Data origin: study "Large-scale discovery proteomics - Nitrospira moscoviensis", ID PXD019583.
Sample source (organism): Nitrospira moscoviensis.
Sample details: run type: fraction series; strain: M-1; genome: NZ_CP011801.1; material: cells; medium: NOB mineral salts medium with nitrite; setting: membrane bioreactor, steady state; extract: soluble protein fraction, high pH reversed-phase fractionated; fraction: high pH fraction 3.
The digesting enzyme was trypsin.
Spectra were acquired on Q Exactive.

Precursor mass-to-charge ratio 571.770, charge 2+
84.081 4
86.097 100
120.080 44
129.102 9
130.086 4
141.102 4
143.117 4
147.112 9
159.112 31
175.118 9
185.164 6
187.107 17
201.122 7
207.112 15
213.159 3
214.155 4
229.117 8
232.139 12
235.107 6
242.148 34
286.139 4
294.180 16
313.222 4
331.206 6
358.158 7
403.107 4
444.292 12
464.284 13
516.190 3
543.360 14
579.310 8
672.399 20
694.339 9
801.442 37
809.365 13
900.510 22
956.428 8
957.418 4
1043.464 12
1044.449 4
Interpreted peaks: 84.081 immonium K-NH3, 86.097 immonium L/I, 120.080 immonium F, 129.102 y1-H2O, 130.086 y1-NH3, 147.112 y1, 159.112 a2, 187.107 b2, 207.112 internal-SF-CO, 235.107 internal-SF, 286.139 internal-N[Deamidated]GL, 294.180 y2, 403.107 internal-DDN[Deamidated]G, 464.284 y4, 579.310 y5, 694.339 y6, 809.365 y7, 956.428 y8, 1043.464 y9
Candidate: VSFDDN[Deamidated]GLFK (almost certain)
Calculated mass: 1141.5292 Da
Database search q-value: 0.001
From protein: Succinate--CoA ligase [ADP-forming] subunit beta (sucC, A0A0K2G945)
Residues: 219-228
Organism: Nitrospira moscoviensis
Precursor neutral mass: 1141.525 Da